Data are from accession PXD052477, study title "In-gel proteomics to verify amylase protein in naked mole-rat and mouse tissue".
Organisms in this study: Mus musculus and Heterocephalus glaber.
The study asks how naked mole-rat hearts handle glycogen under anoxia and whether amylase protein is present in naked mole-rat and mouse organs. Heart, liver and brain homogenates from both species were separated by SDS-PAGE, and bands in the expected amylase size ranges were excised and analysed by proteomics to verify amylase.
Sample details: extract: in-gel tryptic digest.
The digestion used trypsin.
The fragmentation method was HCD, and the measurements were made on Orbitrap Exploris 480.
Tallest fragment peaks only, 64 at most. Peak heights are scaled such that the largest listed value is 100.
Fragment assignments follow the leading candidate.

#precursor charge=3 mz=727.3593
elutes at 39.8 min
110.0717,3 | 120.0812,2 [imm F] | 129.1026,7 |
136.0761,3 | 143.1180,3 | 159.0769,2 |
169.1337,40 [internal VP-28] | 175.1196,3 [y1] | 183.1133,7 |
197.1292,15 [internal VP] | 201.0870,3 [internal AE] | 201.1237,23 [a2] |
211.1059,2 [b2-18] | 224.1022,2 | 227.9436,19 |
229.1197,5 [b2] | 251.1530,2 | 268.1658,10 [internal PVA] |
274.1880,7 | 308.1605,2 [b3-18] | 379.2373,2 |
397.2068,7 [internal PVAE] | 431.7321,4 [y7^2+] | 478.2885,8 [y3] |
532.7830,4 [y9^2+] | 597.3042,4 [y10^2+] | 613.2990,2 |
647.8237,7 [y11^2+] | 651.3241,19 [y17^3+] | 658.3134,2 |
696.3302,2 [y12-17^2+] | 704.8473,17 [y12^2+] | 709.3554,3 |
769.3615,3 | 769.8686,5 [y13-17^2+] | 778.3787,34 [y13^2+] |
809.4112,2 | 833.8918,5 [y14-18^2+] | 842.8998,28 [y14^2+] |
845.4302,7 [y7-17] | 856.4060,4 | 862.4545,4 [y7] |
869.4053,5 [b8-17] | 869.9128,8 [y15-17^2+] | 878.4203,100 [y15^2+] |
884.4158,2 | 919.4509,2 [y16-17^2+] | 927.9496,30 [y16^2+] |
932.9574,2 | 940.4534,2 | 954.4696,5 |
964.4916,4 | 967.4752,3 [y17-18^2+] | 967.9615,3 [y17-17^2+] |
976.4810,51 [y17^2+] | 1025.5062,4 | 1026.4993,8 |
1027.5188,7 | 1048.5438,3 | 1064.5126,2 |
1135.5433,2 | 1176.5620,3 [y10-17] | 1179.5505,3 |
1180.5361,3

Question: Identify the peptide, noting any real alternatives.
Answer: EVPVAEFNTETTPATDRFR (confidence 99%)